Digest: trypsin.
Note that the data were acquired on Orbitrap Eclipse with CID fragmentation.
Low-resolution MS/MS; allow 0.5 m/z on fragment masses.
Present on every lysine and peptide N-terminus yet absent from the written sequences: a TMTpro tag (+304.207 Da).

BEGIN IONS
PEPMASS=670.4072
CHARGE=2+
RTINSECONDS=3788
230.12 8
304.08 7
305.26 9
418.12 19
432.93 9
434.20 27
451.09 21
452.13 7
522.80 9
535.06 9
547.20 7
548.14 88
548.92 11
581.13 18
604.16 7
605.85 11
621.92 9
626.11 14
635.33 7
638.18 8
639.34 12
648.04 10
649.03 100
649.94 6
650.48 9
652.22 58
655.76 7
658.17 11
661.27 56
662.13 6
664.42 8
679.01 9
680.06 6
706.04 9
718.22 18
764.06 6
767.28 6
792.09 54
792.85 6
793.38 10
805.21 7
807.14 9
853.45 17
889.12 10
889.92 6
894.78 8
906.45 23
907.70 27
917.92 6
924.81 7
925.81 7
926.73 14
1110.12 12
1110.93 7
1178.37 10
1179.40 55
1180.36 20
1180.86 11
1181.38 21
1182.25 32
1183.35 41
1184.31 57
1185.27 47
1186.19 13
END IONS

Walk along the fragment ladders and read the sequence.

For the precursor at m/z 670.4072 in charge state 2+, the neutral mass is 1338.800 Da.

Beginning at water plus a proton (19.018), read the y ions from the C-terminus:
y1 451.09: +432.07 = K(+304.21)
y2 548.14: +97.05 = P
y4 718.22: +170.08 = a gap consistent with A + V, or G + L/I
y5 805.21: +86.99 = S
y6 906.45: +101.24 = T
Difference between MH+ and the last y ion: 433.36 = E with the terminal +304.21

b ions read from the N-terminal end; the starting point is a proton (1.007):
b1 434.20: +433.19 = E with the terminal +304.21
b2 535.06: +100.86 = T
b3 621.92: +86.86 = S
b4 679.01: +57.09 = G
b5 792.09: +113.08 = L/I
b6 889.12: +97.03 = P
From the final b ion to the full peptide (MH+, water subtracted): 432.68 = K(+304.21)

The matched peptide is ETSGLPK, calculated mass 1338.800 Da. The steps do not tell L from I, so the letters chosen there are not shown by the ladders.

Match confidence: 98%
Annotated peaks:
b1	434.20
y1	451.09
y1 iso1	452.13
b2	535.06
y2	548.14
b3-H2O	604.16
b3	621.92
b4	679.01
y4	718.22
b5	792.09
y5	805.21
b6	889.12
b6 iso1	889.92
y6	906.45